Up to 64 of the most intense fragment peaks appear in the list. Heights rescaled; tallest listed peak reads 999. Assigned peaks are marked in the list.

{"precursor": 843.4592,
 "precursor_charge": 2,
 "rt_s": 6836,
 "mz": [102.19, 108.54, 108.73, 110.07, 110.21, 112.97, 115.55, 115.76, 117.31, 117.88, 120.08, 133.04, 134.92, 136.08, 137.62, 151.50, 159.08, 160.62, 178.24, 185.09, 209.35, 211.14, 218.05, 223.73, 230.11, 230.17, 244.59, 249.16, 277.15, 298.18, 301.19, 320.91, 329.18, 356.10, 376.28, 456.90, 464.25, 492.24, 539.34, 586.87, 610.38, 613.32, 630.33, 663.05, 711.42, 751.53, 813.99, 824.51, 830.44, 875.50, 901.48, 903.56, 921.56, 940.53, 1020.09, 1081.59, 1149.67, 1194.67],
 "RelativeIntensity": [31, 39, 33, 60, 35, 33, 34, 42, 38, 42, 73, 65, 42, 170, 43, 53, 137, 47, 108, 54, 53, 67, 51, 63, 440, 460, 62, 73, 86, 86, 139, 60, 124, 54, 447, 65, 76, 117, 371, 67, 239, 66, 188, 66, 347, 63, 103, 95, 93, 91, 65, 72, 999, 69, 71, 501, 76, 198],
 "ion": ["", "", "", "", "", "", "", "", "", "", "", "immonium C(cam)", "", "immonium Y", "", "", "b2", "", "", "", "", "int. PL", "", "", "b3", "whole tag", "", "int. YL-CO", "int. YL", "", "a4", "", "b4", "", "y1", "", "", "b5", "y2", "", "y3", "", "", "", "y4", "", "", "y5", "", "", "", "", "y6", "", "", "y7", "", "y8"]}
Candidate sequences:
#1 TGAVYLC[Carbamidomethyl]PLTAYK[TMT6plex] (confidence 99%)
Mods: carbamidomethylation on C7 and a TMT 6/10/11-plex tag on K13
Monoisotopic mass: 1684.9061 Da
Matched intensity: 67%
Backbone bonds with an ion: 11 of 12
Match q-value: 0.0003
From protein: Integrin subunit alpha 3 (ITGA3, A0ABI7Z194)
Protein positions: 123-135
Species: Felis catus

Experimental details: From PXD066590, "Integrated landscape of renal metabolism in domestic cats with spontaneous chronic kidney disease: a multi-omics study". The sample material stems from Felis catus. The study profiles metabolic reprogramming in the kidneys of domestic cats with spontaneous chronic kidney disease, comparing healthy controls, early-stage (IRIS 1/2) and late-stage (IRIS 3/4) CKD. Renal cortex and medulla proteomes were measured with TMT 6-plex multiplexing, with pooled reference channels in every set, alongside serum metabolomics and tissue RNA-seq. Digestion protease: trypsin. Mass spectrometer used: Orbitrap Fusion Lumos.